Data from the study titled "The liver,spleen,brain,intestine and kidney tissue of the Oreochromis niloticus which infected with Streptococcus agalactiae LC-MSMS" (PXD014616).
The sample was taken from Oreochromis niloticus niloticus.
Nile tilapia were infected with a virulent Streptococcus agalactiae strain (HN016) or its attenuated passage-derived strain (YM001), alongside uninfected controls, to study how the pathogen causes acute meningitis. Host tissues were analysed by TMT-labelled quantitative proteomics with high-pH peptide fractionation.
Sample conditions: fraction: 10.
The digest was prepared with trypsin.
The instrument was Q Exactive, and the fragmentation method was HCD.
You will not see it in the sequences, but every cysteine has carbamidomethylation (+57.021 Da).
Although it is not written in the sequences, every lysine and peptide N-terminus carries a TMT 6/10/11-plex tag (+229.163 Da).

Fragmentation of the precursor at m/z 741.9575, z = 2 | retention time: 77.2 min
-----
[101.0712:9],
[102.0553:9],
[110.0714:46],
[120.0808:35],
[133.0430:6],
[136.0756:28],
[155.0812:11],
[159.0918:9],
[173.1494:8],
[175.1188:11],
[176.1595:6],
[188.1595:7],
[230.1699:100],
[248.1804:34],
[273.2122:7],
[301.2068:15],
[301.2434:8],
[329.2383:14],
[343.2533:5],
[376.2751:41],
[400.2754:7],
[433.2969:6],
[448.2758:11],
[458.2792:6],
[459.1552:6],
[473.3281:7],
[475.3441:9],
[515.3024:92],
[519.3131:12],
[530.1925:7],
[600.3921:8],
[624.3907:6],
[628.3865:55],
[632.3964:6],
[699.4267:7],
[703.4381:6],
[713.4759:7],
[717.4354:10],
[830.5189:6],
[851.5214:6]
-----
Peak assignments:
mz,ion
376.28,y1
624.39,y3
851.52,y6
301.21,b1
448.28,b2
519.31,b3
632.40,b4
703.44,b5
273.21,a1
120.08,imm(F)
230.17,whole tag
Candidate: AFALAGVTFK [almost certain]
Modifications: only the fixed ones
Theoretical neutral mass: 1481.9012 Da
Error: -0.5 ppm
Source protein: NODAL modulator 1 (NOMO1, I3KRK4)
Neutral mass: 1481.900 Da
Stretches of unproven order: G6-V7, T8-F9